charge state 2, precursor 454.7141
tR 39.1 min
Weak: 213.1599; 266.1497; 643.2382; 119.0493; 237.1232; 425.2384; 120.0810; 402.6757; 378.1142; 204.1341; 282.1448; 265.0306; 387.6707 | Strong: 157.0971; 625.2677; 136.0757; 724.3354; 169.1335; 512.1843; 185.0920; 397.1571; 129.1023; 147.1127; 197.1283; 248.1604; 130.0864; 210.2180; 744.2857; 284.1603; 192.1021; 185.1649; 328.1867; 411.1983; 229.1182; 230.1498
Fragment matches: {"y1": 147.1127, "y2": 248.1604, "y3": 397.1571, "y4": 512.1843, "y5": 625.2677, "y6": 724.3354, "y7++": 411.1983, "b2": 185.0920, "b3": 284.1603, "y1-H2O": 129.1023, "y1-NH3": 130.0864, "y2-H2O": 230.1498, "b3-H2O": 266.1497, "a2": 157.0971, "int. PV-CO": 169.1335, "int. VI-CO": 185.1649, "int. PV": 197.1283, "int. VI": 213.1599, "int. ID": 229.1182, "int. DC[Methylthio]": 265.0306, "int. VID": 328.1867, "int. IDC[Methylthio]": 378.1142, "int. PVID": 425.2384}
Putative IDs:
  SPVIDC[Methylthio]TK: very strong
Modified residues: methylthio (MMTS) blocking on C6 | Chemical formula: C37H65N9O13S2 | Calculated monoisotopic mass: 907.4143 Da | Backbone bonds with an ion: 7 of 7 | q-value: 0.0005 | Protein: Large ribosomal subunit protein uL15 (rpl-27a, Q9BKU5) | Location: 95-102 | Protein's organism: Caenorhabditis elegans | Stretches of unproven order: none

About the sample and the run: The study's record names Caenorhabditis elegans and Homo sapiens. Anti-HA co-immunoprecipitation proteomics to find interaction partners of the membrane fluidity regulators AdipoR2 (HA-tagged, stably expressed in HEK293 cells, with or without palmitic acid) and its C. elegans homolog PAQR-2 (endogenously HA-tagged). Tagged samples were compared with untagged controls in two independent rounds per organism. Recorded for this sample: material: whole worms; genotype: HA::PAQR-2 (endogenous tag); extract: anti-HA immunoprecipitate; method: Q Exactive HF, HCD. The sample was digested using trypsin. Fragmented using HCD.